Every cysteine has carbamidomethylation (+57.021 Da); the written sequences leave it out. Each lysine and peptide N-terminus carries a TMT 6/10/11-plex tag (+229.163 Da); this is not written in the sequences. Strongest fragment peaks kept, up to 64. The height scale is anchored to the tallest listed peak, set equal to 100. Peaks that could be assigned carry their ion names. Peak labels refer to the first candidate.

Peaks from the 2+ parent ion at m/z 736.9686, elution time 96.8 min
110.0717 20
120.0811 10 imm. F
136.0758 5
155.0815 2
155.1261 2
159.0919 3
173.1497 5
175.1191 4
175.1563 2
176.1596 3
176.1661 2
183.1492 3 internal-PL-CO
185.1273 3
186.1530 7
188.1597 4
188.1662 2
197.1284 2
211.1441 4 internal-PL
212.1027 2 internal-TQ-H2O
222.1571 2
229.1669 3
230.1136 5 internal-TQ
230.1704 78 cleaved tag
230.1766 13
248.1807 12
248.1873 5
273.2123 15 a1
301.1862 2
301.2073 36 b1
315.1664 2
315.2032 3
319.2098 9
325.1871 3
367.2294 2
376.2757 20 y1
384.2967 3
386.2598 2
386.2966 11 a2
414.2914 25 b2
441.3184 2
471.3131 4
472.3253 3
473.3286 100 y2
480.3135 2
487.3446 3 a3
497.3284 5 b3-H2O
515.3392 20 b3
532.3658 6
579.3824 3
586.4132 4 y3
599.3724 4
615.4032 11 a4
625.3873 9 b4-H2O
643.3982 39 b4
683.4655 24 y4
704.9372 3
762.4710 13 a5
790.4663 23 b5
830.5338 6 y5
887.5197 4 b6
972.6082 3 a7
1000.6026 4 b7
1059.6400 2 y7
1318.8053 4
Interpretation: ALTQFPLPK
Probability correct: 99%
Mods: only the fixed ones; Elemental formula: C65[13C]8H119N13[15N]2O16; Calculated monoisotopic mass: 1471.9168 Da; Explained intensity: 75%; Bond coverage: 8 of 8; Source protein: ATP-dependent RNA helicase DHX30 (DHX30, Q7L2E3); Location: 238-246; Species: Homo sapiens; Precursor neutral mass: 1471.923 Da; Order not fixed by the main ion series: none

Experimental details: This one is from Homo sapiens. Conditions of this sample: run type: fraction series; material: cells; fraction: 8. Enzyme used for proteolysis: trypsin. Fragment spectra were generated by HCD and measured on Q Exactive HF.